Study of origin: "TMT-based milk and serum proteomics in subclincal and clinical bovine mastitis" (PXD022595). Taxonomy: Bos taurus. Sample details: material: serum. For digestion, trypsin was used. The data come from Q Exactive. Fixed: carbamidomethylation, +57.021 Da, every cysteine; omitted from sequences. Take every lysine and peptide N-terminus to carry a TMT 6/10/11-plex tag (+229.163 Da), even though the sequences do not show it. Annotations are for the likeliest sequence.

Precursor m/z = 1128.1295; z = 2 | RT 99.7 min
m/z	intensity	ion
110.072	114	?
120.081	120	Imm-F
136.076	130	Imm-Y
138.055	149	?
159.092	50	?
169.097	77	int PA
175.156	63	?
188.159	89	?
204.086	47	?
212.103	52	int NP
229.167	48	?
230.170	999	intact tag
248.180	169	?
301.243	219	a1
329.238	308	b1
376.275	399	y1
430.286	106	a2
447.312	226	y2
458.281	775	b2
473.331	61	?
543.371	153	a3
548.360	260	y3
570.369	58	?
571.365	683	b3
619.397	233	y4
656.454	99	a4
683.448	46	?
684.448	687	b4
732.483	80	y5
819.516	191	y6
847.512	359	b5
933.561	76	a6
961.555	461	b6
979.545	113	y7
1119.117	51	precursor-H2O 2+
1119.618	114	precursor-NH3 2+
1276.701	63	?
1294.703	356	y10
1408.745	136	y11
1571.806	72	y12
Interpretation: VELLYNPAFCSLATAK
Match probability: 0.99
PTMs: only the fixed ones
Calculated monoisotopic mass: 2254.2437 Da
Precursor error: +0.3 ppm
Backbone bonds with an ion: 13 of 15
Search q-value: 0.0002
Species: Bos taurus
Order not fixed by the main ion series: P7-F9